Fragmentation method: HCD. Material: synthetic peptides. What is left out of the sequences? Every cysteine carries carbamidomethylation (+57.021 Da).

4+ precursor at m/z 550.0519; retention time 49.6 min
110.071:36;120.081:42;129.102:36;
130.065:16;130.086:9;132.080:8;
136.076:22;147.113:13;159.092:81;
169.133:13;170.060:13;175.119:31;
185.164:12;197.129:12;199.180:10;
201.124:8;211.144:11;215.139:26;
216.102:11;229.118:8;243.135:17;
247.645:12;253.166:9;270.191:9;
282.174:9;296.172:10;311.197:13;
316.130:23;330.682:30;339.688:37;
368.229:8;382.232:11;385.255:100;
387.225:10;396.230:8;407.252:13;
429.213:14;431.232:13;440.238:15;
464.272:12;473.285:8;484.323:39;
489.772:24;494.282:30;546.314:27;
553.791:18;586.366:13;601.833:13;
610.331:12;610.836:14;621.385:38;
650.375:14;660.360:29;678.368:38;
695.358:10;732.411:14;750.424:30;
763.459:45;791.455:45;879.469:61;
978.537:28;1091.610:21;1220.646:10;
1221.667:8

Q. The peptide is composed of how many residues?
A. A total of 18 residues.

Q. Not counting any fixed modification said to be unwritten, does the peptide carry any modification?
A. No modification to report.

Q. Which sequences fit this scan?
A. LRHSPSLWELVEEHVPLR
P(correct): 0.99
Next best: n/a

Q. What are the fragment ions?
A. 385.255 -> y3 | 159.092 -> immonium W | 879.469 -> y7 | 763.459 -> a7 | 791.455 -> b7 | 484.323 -> y4 | 678.368 -> b6 | 621.385 -> y5 | 339.688 -> b6^2 | 110.071 -> immonium H | 175.119 -> y1 | 330.682 -> b6-H2O^2 | 750.424 -> y6 | 494.282 -> b4 | 660.360 -> b6-H2O | 978.537 -> y8 | 546.314 -> y9^2 | 215.139 -> internal EL-CO | 489.772 -> y8^2 | 316.130 -> internal WE | 1091.610 -> y9 | 553.791 -> b9^2 | 243.135 -> internal EL | 440.238 -> y7^2 | 610.836 -> y10^2 | 650.375 -> a6 | 429.213 -> internal LWE | 732.411 -> y6-H2O | 169.133 -> internal VP-CO | 407.252 -> b3 | 311.197 -> y5^2 | 601.833 -> y10-H2O^2 | 431.232 -> y7-H2O^2 | 610.331 -> b10^2 | 197.129 -> internal VP | 247.645 -> b4^2 | 211.144 -> internal PL | 387.225 -> b7-H2O^2 | 695.358 -> y11-NH3^2 | 296.172 -> b5^2 | 270.191 -> b2 | 253.166 -> b2-NH3 | 201.124 -> internal SL | 396.230 -> b7^2 | 368.229 -> y3-NH3 | 229.118 -> internal VE